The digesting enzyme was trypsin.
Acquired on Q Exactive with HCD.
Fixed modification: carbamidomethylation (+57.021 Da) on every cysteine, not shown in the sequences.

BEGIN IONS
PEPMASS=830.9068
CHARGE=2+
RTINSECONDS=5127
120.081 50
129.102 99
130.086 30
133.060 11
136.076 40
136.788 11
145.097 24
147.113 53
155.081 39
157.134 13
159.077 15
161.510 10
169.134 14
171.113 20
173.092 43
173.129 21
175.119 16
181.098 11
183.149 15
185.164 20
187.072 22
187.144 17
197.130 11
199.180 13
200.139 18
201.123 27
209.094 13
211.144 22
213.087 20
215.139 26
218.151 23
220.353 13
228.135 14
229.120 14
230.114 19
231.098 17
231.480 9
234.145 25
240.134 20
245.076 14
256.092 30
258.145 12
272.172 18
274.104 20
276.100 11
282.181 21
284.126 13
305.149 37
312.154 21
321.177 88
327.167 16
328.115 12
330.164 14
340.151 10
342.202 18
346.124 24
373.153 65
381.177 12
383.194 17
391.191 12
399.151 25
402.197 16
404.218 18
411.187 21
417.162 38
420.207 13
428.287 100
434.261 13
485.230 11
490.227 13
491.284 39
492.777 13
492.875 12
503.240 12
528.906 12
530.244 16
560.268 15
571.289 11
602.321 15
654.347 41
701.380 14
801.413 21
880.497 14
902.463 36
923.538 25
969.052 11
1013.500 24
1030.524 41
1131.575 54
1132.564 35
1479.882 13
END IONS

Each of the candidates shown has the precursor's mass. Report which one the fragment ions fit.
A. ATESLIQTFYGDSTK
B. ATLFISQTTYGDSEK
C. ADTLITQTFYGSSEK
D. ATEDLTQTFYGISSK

Option D. Ion matches (b and y): 2 for A, 2 for B, 2 for C and 13 for D.

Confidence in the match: near certain, 99%
Assigned peaks: 129.102 -> y1-H2O, 321.177 -> y3, 1131.575 -> y10, 147.113 -> y1, 120.081 -> imm F, 173.092 -> b2, 1030.524 -> y9, 654.347 -> y6, 136.076 -> imm Y, 155.081 -> b2-H2O, 491.284 -> y5, 417.162 -> b4, 902.463 -> y8, 130.086 -> y1-NH3, 399.151 -> b4-H2O, 234.145 -> y2, 145.097 -> a2, 1013.500 -> y9-NH3, 346.124 -> int. TED, 312.154 -> int. DLT-H2O, 801.413 -> y7, 240.134 -> int. GIS-H2O, 530.244 -> b5, 330.164 -> int. DLT, 434.261 -> y4, 284.126 -> b3-H2O, 328.115 -> int. TED-H2O, 258.145 -> int. GIS